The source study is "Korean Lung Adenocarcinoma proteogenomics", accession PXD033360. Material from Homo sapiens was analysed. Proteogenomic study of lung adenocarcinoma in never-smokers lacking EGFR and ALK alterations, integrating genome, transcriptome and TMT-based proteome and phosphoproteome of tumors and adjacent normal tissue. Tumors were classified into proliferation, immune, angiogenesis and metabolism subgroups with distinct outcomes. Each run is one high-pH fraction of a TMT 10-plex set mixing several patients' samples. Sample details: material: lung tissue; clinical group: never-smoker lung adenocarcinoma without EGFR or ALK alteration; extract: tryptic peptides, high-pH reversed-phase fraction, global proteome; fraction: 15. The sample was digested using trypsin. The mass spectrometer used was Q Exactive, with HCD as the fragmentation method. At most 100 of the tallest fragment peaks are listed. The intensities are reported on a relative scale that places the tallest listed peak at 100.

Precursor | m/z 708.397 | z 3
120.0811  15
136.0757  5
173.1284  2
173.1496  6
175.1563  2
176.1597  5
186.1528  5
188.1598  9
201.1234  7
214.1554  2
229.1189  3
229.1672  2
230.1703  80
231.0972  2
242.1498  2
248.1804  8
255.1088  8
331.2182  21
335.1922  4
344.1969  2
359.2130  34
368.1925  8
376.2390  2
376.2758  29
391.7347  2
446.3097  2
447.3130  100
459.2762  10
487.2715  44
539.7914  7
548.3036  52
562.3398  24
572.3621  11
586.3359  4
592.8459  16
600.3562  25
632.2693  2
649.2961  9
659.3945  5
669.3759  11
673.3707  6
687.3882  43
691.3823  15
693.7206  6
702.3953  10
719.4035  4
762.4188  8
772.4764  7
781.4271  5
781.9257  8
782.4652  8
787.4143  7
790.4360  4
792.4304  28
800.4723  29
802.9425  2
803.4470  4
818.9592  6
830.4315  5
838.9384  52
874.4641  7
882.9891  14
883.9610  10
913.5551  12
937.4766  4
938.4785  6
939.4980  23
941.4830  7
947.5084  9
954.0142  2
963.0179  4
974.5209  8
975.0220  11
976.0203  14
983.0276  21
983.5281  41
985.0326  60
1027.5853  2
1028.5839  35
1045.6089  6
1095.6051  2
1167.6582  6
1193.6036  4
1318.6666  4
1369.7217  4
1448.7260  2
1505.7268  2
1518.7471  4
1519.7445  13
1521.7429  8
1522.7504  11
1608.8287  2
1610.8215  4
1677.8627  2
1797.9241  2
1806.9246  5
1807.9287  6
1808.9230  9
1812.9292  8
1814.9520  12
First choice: (tmt)-EQLSLLDRFTEDAK(tmt) (prob. 99%)
Modifications: a TMT 6/10/11-plex tag on the N-terminus and a TMT 6/10/11-plex tag on K14
Theoretical neutral mass: 2122.1676 Da
Matched intensity: 67%
Bonds covered: 13 of 13
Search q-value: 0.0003
Source protein: Alpha-1-antichymotrypsin (SERPINA3, P01011)
Residues: 145-158
Organism: Homo sapiens
Residues the ladder does not order: none
Labelled peaks: imm F (120.0811) | int(LS-CO) (173.1284) | int(LS) (201.1234) | int(QL-CO) (214.1554) | int(LD) (229.1189) | tag ion (230.1703) | int(TE) (231.0972) | int(QL) (242.1498) | a1 (331.2182) | b1 (359.2130) | y1 (376.2758) | y2 (447.3130) | a2 (459.2762) | b2 (487.2715) | y7-NH3²⁺ (539.7914) | y7²⁺ (548.3036) | y3 (562.3398) | a3 (572.3621) | b8²⁺ (592.8459) | b3 (600.3562) | a4 (659.3945) | b4-H2O (669.3759) | y4-H2O (673.3707) | b4 (687.3882) | y4 (691.3823) | parent-H2O³⁺ (702.3953) | y11²⁺ (762.4188) | a5 (772.4764) | b11²⁺ (781.4271) | b11²⁺ iso1 (781.9257) | b5-H2O (782.4652) | y5 (792.4304) | b5 (800.4723) | y12²⁺ (818.9592) | b12-NH3²⁺ (830.4315) | b12²⁺ (838.9384) | b13²⁺ (874.4641) | y13²⁺ (882.9891) | b6 (913.5551) | y6 (939.4980) | b7 (1028.5839) | y7 (1095.6051) | b8-NH3 (1167.6582) | y8-NH3 (1193.6036)